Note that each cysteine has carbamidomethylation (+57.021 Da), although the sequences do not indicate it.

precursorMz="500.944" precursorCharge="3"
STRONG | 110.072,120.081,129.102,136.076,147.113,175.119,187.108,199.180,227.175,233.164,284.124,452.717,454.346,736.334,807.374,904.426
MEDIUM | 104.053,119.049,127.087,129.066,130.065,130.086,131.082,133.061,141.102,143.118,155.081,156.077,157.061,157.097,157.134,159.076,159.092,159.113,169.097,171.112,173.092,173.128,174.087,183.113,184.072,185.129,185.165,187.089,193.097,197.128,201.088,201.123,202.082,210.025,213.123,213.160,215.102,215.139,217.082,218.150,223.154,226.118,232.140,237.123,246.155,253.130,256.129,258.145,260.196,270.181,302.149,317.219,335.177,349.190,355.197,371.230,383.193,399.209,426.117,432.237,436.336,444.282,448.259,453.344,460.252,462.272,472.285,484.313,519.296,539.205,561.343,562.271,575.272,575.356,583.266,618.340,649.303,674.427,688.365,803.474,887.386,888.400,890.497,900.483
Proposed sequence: TGVLLLPASSYSHR
Conf.: 0.99
Other possibilities: none found
Modified residues: none; Formula: C67H109N19O20; Cleavages seen: 11 of 13; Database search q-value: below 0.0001; Neutral mass: 1499.810 Da; Order taken from the database: T1-G2, S12-H13
Peak labels: 136.076 is immonium Y | 904.426 is y8 | 110.072 is immonium H | 736.334 is y6 | 175.119 is y1 | 807.374 is y7 | 452.717 is y8^2+ | 159.076 is b2 | 258.145 is b3 | 649.303 is y5 | 484.313 is b5 | 270.181 is internal-GVL | 371.230 is b4 | 131.082 is a2 | 562.271 is y4 | 399.209 is y3 | 256.129 is internal-PAS

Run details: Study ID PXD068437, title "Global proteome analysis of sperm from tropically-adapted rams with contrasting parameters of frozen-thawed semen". Sample organism: Ovis aries. Experimental condition: strain: hair sheep. The protease used was trypsin. The peptides were measured on Q Exactive Plus.